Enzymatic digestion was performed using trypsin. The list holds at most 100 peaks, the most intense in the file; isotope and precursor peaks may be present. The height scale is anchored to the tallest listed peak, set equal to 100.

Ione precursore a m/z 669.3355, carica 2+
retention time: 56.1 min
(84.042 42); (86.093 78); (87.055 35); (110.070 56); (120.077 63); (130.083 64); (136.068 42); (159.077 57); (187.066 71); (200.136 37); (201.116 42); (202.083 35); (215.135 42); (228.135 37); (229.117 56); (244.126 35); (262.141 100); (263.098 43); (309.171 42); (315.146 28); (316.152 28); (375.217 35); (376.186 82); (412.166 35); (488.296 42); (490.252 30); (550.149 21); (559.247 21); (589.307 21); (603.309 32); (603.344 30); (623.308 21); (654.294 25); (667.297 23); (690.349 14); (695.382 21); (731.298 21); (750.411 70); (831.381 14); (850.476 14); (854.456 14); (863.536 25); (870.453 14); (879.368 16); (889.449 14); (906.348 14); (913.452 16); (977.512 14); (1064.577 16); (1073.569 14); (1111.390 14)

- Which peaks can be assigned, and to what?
  - y2, 262.14
- int LFD, 376.19
- L/I immonium, 86.09
- b2, 187.07
- y6, 750.41
- y1-NH3, 130.08
- a2, 159.08
- y4, 488.30
- y3, 375.22
- N immonium, 87.06
- y2-H2O, 244.13
- y11-NH3^2+, 603.31
- y5, 603.34
- y9, 1064.58
- y8, 977.51

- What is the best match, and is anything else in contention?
  DASSNLFDLIDK
P(correct): 0.99

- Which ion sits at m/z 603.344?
  At m/z 603.344 the ion is y5, which denotes the last 5 residues (DLIDK), charge 1+.

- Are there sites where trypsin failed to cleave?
  No site was missed.

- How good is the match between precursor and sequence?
  The calculated m/z is 669.3328, so the error is +4.0 ppm.